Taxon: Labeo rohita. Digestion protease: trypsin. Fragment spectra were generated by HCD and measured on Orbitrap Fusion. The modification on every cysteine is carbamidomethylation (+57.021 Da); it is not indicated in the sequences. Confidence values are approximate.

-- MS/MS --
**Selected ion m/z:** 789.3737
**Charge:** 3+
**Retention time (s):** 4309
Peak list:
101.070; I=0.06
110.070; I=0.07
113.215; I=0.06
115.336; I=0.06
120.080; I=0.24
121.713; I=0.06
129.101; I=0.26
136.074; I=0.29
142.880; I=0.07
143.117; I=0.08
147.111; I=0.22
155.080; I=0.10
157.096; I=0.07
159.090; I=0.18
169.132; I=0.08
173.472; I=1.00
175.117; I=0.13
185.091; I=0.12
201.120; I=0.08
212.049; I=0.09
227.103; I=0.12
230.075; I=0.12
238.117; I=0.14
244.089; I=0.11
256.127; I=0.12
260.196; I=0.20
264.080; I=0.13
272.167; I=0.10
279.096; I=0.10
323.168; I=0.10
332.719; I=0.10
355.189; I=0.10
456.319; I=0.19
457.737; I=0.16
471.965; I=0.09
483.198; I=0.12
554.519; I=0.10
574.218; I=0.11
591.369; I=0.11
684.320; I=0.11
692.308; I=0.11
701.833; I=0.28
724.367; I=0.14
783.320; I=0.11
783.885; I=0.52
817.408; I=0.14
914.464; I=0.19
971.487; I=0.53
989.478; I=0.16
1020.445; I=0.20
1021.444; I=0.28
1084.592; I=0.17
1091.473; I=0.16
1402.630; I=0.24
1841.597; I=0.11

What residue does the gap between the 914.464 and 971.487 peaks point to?
The step is 57.023; glycine (G) has residue mass 57.021 and matches it.

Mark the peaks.
imm(Q) (101.070) | y1-18 (129.101) | y1 (147.111) | imm(W) (159.090) | b2 (244.089) | y2 (260.196) | int PPQ (323.168) | y4 (456.319) | y8^2 (457.737) | int PPQC (483.198) | b5 (574.218) | y14^2 (783.885) | y7 (817.408) | y8 (914.464) | y9 (971.487)

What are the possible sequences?
1. ENGWSPEPPQCIGPCNSPVLK (confidence 90%)

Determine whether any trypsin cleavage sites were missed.
None present.

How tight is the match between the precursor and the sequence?
The calculated m/z equals 789.3683; accordingly, the error equals +6.8 ppm.